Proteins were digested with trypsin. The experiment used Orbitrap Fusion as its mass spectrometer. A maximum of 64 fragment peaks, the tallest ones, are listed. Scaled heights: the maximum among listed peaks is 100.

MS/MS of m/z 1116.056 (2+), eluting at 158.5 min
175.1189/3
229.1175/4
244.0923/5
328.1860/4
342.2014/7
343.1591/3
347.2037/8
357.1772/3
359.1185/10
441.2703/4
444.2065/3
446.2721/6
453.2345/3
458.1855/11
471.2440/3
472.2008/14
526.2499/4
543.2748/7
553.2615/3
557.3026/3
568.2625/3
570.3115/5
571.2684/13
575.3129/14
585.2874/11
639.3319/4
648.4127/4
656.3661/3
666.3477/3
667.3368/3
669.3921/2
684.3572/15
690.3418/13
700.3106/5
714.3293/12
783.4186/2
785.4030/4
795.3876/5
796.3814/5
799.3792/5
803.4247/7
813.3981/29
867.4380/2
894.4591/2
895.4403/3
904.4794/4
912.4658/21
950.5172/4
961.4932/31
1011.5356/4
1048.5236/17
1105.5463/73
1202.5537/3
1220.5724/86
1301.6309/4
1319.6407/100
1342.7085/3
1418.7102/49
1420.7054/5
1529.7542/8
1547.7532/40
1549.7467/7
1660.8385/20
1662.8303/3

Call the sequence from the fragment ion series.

With m/z 1116.056 and charge 2+, the precursor has a neutral mass of 2230.097 Da.

y ions: C-terminus first, starting mass water plus a proton (19.018):
y1 175.1189: +156.1011 = R
y3 347.2037: +172.0848 = a gap that could be A + T
y4 446.2721: +99.0684 = V
y5 575.3129: +129.0408 = E
y6 690.3418: +115.0289 = D
y7 803.4247: +113.0829 = L/I
y8 904.4794: +101.0547 = T
y9 961.4932: +57.0138 = G
y10 1048.5236: +87.0304 = S
y11 1105.5463: +57.0227 = G
y12 1220.5724: +115.0261 = D
y13 1319.6407: +99.0683 = V
y14 1418.7102: +99.0695 = V
y15 1547.7532: +129.0430 = E
y16 1660.8385: +113.0853 = L/I
From the last y ion up to MH+: 570.27 = a stretch that the mass alone does not identify

From the N-terminus, the b series, with one proton (1.007) as its origin:
b(n) 343.1591: +342.1518 = a stretch that the mass alone does not identify
b(n) 458.1855: +115.0264 = D
b(n) 571.2684: +113.0829 = L/I
b(n) 684.3572: +113.0888 = L/I
b(n) 813.3981: +129.0409 = E
b(n) 912.4658: +99.0677 = V
b(n) 1011.5356: +99.0698 = V

The steps fix <gap 342.1518>DLLEVVDGSGTLDEV<gap 172.0848>R, where a mass stands for residues that they leave open. I and L are not distinguished.

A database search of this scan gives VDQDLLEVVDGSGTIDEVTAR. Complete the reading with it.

342.1518 Da is VDQ, whose residues add up to 342.154.
172.0848 Da is TA, whose residues add up to 172.085.
Its calculated mass is 2230.096 Da, and the precursor gives 2230.097.

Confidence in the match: 99%
Fragment annotation: 175.1189: y1, 347.2037: y3, 446.2721: y4, 575.3129: y5, 690.3418: y6, 803.4247: y7, 904.4794: y8, 961.4932: y9, 1048.5236: y10, 1105.5463: y11, 1220.5724: y12, 1319.6407: y13, 1418.7102: y14, 1547.7532: y15, 1660.8385: y16, 343.1591: b3, 458.1855: b4, 571.2684: b5, 684.3572: b6, 813.3981: b7, 912.4658: b8, 1011.5356: b9, 557.3026: y5-H2O, 1202.5537: y12-H2O, 1301.6309: y13-H2O, 1529.7542: y15-H2O, 553.2615: b5-H2O, 666.3477: b6-H2O, 795.3876: b7-H2O, 894.4591: b8-H2O, 895.4403: b8-NH3, 543.2748: a5, 785.4030: a7, 229.1175: internal DL, 244.0923: internal DQ, 328.1860: internal EVV, 342.2014: internal DLL, 357.1772: internal QDL, 359.1185: internal DQD, 441.2703: internal LEVV, 471.2440: internal DLLE, 472.2008: internal DQDL